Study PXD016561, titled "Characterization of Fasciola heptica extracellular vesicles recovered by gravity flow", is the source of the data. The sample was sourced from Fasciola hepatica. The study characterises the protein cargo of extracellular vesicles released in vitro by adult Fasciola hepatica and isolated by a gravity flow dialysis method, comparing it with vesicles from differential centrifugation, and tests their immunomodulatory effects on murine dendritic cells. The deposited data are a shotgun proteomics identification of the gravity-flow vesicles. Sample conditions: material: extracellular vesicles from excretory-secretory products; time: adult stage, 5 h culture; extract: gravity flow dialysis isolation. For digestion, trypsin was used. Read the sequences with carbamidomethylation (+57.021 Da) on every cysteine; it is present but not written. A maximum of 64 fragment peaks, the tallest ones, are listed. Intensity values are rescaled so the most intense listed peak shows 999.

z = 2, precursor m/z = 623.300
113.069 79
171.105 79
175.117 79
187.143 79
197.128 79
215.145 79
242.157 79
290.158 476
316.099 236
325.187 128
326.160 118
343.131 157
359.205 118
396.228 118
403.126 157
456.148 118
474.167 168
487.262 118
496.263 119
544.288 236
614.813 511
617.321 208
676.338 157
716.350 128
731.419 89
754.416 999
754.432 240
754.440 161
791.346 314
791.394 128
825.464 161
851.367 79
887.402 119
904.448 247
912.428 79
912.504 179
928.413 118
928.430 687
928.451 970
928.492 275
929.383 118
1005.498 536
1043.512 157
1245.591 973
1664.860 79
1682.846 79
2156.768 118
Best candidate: DSMSAPIGQPSR (99%)
PTMs: none
Calculated mass: 1244.5819 Da
Explained intensity: 36%
Cleavages seen: 8 of 11
Source protein: Neural Wiskott-Aldrich syndrome protein (D915_003795, A0A4E0RFT8)
Protein positions: 279-290
Fragment matches: 175.117 y1; 316.099 b3-H2O; 359.205 y3; 396.228 PIGQ internal; 403.126 b4-H2O; 474.167 b5-H2O; 487.262 y4; 544.288 y5; 754.416 y7; 825.464 y8; 887.402 b9; 912.504 y9; 1043.512 y10; 1245.591 parent